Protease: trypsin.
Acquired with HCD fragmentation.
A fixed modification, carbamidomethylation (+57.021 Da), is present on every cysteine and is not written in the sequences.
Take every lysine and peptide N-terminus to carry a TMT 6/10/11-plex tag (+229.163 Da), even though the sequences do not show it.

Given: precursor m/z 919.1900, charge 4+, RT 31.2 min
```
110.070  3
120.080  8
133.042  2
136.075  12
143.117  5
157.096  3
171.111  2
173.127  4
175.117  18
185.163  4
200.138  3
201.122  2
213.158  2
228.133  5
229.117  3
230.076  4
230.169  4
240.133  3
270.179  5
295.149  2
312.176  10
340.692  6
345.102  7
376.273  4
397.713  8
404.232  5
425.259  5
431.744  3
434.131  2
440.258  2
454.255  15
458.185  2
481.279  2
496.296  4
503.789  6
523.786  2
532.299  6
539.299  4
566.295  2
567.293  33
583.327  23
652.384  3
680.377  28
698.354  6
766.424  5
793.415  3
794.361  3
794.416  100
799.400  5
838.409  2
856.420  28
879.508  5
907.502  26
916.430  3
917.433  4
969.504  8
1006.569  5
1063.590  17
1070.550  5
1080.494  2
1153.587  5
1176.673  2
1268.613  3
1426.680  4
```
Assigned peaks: 110.070 -> imm(H); 120.080 -> imm(F); 133.042 -> imm(C(cam)); 136.075 -> imm(Y); 143.117 -> int GL-28; 157.096 -> int VG; 171.111 -> int GL; 173.127 -> int SI-28; 175.117 -> y1; 185.163 -> int IV-28; 200.138 -> int LN-28; 201.122 -> int SI; 213.158 -> int IV; 228.133 -> int LN; 229.117 -> int ID; 230.076 -> int DN; 230.169 -> cleaved tag; 270.179 -> int IVG; 295.149 -> y2-17; 312.176 -> y2; 345.102 -> int DND; 404.232 -> b2; 425.259 -> y3; 434.131 -> int CGTD; 458.185 -> int IDND; 496.296 -> y4; 539.299 -> a3; 566.295 -> y5-17; 567.293 -> b3; 583.327 -> y5; 652.384 -> a4; 680.377 -> b4; 698.354 -> y6; 766.424 -> a5; 794.416 -> b5; 799.400 -> y7; 838.409 -> y8-18; 856.420 -> y8; 879.508 -> a6; 907.502 -> b6; 969.504 -> y9; 1006.569 -> b7; 1063.590 -> b8; 1070.550 -> y10; 1153.587 -> y11-64; 1176.673 -> b9; 1268.613 -> y12-64; 1426.680 -> y14-64
Proposed peptides:
1. SSYLNIVGLVGSIDNDFCGTDM[Oxidation]TIGTDSALHR 99%
Elemental formula: C153[13C]4H250N41[15N]O55S2; Error: -8.0 ppm; Bond coverage: 18 of 31; Order not shown by the fragments: S1-S2, V10-M22